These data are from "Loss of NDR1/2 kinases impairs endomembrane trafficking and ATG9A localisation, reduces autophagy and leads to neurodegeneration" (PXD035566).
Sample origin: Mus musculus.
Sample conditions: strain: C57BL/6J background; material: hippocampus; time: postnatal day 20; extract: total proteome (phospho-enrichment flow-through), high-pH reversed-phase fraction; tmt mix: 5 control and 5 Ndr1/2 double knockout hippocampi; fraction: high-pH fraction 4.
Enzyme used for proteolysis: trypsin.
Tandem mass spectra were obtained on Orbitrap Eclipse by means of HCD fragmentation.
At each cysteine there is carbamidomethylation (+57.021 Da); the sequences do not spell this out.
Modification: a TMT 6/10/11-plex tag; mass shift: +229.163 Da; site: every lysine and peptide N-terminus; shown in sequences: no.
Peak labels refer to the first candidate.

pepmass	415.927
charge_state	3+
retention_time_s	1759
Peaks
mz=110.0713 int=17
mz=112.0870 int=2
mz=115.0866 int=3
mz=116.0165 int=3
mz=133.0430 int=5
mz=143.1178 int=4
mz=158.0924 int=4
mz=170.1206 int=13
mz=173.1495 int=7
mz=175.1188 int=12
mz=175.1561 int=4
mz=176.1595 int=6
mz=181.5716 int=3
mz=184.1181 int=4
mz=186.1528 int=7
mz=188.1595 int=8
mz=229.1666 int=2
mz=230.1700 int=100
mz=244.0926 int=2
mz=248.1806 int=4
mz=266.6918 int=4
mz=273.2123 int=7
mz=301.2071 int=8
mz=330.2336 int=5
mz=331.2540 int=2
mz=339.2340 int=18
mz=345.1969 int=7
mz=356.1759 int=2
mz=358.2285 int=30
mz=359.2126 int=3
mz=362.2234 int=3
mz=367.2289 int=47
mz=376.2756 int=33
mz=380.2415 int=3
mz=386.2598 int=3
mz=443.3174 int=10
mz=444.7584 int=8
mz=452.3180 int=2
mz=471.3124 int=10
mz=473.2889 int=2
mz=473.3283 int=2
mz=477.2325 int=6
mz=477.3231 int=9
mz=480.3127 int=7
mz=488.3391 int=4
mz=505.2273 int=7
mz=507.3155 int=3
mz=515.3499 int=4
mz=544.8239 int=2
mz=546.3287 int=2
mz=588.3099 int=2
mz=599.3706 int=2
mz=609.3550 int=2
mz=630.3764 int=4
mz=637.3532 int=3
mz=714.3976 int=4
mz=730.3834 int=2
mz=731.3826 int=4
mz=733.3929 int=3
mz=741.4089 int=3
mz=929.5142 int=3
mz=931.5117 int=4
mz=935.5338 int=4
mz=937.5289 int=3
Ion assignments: 376.2756 is y1 +K; 266.6918 is y2^2 +R; 473.2889 is y6^2; 301.2071 is b1 +A; 358.2285 is b2 +G; 471.3124 is b3 +L; 599.3706 is b4 +Q; 714.3976 is b5 +D; 515.3499 is y2-17; 630.3764 is y3-17; 273.2123 is a1; 330.2336 is a2; 443.3174 is a3; 112.0870 is Imm-R-17; 230.1700 is intact tag
Assignment: AGLQDRK
How sure: 0.98
Other candidates: nothing close
Chemical formula: C48[13C]8H98N14[15N]2O15; Theoretical neutral mass: 1244.7607 Da; Share of listed intensity explained: 45%; Cleavages seen: 6 of 6; Protein match: Neurabin-2 (Ppp1r9b, Q6R891); Protein positions: 176-182; Neutral mass: 1244.759 Da; Order not shown by the fragments: none